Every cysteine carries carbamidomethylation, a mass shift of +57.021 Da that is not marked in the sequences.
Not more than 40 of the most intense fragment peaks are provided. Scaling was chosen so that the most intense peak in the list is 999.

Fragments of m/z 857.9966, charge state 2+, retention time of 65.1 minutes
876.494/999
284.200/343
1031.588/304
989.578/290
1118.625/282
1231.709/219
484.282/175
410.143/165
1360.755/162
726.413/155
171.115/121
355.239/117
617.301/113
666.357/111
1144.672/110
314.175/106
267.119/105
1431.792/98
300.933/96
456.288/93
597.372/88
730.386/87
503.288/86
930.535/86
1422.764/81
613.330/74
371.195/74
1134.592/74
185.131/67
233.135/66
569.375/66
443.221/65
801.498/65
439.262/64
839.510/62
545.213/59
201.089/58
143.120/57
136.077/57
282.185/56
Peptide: GLLAELEIPIYNEIK
Match confidence: confident
PTMs: none | Precursor mass error: +13.6 ppm | Protein match: 23S rRNA (Uracil(1939)-C(5))-methyltransferase RlmD (rlmD, A0AAW9K162) | Residues: 183-197 | Organism: Carnobacterium maltaromaticum | Observed mass: 1713.979 Da | Order not shown by the fragments: G1-L2, P9-I10, N12-K15
Interpreted peaks: 136.077 [imm(Y)]; 143.120 [a2]; 171.115 [b2]; 185.131 [internal LA]; 201.089 [internal AE]; 284.200 [b3]; 314.175 [internal LAE]; 355.239 [b4]; 443.221 [internal AELE]; 456.288 [a5]; 484.282 [b5]; 503.288 [y4]; 569.375 [a6]; 597.372 [b6]; 617.301 [internal PIYNE]; 666.357 [y5]; 726.413 [b7]; 730.386 [internal PIYNEI]; 876.494 [y7]; 989.578 [y8]; 1118.625 [y9]; 1231.709 [y10]; 1360.755 [y11]; 1431.792 [y12]
Likely also present: MYDYITEELTGILR [z=2] - 410.143 [b3]; 801.498 [y7]; 930.535 [y8]; 1031.588 [y9]; 1144.672 [y10]; 1422.764 [y12]

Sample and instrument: Digest: trypsin. The instrument in this experiment was Q Exactive HF-X; ions were fragmented by HCD.